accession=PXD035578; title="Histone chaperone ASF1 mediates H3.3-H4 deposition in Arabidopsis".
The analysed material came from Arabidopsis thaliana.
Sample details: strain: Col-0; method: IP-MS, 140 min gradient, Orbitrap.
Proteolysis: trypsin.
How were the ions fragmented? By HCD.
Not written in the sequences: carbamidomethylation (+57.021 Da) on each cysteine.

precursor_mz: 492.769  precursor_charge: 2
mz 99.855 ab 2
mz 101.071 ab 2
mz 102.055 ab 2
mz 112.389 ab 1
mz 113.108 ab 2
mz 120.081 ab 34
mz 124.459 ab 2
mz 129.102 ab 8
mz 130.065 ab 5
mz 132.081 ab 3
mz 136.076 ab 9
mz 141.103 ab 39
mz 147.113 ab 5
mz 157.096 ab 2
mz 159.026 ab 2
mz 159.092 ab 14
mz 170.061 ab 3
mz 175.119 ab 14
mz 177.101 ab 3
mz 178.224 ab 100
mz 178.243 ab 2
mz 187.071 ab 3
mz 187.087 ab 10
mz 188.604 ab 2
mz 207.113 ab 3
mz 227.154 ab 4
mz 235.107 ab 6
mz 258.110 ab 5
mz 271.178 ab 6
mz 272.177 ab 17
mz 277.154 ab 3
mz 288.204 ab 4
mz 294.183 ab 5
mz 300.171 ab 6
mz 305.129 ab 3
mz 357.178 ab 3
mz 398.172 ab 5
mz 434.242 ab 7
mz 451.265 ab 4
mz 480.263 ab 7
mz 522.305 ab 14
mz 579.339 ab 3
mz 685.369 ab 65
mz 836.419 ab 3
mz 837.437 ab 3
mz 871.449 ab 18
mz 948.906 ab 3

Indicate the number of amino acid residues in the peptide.
Number of residues: 7.

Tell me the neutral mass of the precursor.
From (m/z − 1.00728) × 2 we get 983.523 Da.

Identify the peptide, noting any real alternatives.
LWYAYLR
How sure: near certain

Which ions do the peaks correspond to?
175.119 → y1
288.204 → y2
451.265 → y3
522.305 → y4
685.369 → y5
871.449 → y6
300.171 → b2
271.178 → y2-NH3
434.242 → y3-NH3
272.177 → a2
398.172 → internal-YAY
136.076 → imm(Y)
159.092 → imm(W)

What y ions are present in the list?
y1, y2, y3, y4, y5 and y6.

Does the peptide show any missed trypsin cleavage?
None present.